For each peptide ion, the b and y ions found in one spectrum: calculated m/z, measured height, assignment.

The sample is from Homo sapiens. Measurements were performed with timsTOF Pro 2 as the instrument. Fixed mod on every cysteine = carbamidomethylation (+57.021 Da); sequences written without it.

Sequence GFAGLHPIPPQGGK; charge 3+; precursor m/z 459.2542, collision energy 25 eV
292.164 83 y6^2+
465.761 92 y9^2+
486.267 71 y5
583.320 19 y6
586.333 100 y12^2+
793.436 79 b8
793.457 15 y8

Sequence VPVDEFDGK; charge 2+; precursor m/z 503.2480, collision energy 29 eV
197.128 3 b2
204.134 9 y2
296.197 2 b3
319.161 15 y3
411.224 5 b4
466.230 21 y4
540.266 3 b5
595.272 16 y5
687.335 2 b6
710.299 100 y6
802.362 7 b7
809.368 70 y7
859.383 1 b8
906.420 35 y8

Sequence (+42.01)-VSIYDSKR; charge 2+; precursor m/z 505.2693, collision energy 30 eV
229.118 37 b2
390.246 48 y3
505.266 100 b4
505.273 43 y4
668.336 22 y5
781.420 30 y6

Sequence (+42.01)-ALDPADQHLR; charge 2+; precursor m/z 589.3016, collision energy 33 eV
227.139 23 b2
342.166 15 b3
425.262 10 y3
439.219 10 b4
553.320 100 y4
668.347 4 y5
739.385 29 y6
836.437 89 y7
890.400 8 b8
951.464 31 y8
1003.484 4 b9
1064.548 5 y9

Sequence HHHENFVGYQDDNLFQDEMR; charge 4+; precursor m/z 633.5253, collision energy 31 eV
271.117 17 b4^2+
275.125 12 b2
306.159 25 y2
328.138 29 b5^2+
401.673 24 b6^2+
412.184 24 b3
413.182 23 y6^2+
435.202 24 y3
451.207 31 b7^2+
479.718 43 b8^2+
526.745 13 y8^2+
541.227 12 b4
550.229 91 y4
561.249 13 b9^2+
625.279 28 b10^2+
655.270 24 b5
678.288 100 y5
682.792 32 b11^2+
740.305 28 b12^2+
797.327 39 b13^2+
802.338 17 b6
825.356 37 y6
853.869 22 b14^2+
901.406 17 b7
938.440 9 y7
958.428 5 b8
991.432 6 b16^2+
1052.483 11 y8
1121.491 13 b9
1249.550 15 b10

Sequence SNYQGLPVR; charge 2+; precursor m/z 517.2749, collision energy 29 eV
202.082 33 b2
274.187 21 y2
365.146 21 b3
371.240 83 y3
484.324 30 y4
541.346 100 y5
550.226 14 b5
669.404 79 y6
760.362 16 b7
832.468 29 y7

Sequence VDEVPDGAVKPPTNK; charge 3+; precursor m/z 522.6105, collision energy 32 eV
215.103 36 b2
261.156 24 y2
344.145 24 b3
362.203 11 y3
456.269 24 y9^2+
459.256 28 y4
513.783 20 y10^2+
554.288 16 b11^2+
556.309 100 y5
562.309 52 y11^2+
611.843 5 y12^2+
684.404 12 y6
783.352 15 b8
783.472 17 y7
854.509 24 y8
911.531 13 y9
1026.558 16 y10
1107.568 5 b11
1123.611 17 y11

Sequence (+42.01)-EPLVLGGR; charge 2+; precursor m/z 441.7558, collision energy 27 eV
289.162 43 y3
382.197 48 b3
402.246 39 y4
481.266 16 b4
501.314 100 y5
594.350 29 b5
614.398 51 y6
708.393 26 b7

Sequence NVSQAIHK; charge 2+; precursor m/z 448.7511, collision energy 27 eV
284.172 30 y2
301.151 17 b3
397.256 14 y3
429.209 9 b4
468.293 7 y4
500.246 7 b5
596.352 57 y5
613.330 9 b6
683.383 100 y6
750.389 14 b7
782.452 14 y7